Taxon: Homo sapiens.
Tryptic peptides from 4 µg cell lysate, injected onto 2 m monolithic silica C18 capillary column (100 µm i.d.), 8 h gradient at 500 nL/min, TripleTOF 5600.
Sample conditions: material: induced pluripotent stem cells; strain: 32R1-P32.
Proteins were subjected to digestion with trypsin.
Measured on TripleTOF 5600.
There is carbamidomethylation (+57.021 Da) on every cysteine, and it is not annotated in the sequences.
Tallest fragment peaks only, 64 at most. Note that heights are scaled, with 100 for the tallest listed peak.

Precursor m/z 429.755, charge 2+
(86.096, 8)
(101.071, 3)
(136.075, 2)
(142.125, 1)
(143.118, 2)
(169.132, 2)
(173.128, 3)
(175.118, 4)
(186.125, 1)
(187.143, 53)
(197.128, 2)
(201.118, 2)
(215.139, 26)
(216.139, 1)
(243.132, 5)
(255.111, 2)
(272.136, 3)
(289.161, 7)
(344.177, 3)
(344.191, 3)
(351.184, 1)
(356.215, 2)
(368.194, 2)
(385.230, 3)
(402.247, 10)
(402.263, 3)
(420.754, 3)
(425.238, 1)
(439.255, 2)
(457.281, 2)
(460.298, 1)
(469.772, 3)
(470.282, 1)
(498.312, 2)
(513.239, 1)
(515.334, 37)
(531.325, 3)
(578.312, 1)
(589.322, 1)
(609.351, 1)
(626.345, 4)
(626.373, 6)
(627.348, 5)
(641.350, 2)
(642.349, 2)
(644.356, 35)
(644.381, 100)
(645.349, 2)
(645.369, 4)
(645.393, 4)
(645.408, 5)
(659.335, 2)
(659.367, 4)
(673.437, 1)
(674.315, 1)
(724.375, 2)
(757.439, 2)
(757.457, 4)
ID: TLELLNR (prob. 99%)
Calculated monoisotopic mass: 857.4971 Da | Share of listed intensity explained: 70% | Bonds covered: 6 of 6 | Precursor neutral mass: 857.495 Da
Matched peaks: [(644.381, "y(5)"), (187.143, "a(2)"), (515.334, "y(4)"), (215.139, "b(2)"), (402.247, "y(3)"), (86.096, "imm L/I"), (289.161, "y(2)"), (626.373, "y(5)-H2O"), (627.348, "y(5)-NH3"), (243.132, "internal-LE"), (175.118, "y(1)"), (757.457, "y(6)"), (344.177, "b(3)"), (420.754, "parent-H2O(2+)"), (272.136, "y(2)-NH3"), (197.128, "b(2)-H2O"), (498.312, "y(4)-NH3"), (439.255, "b(4)-H2O")]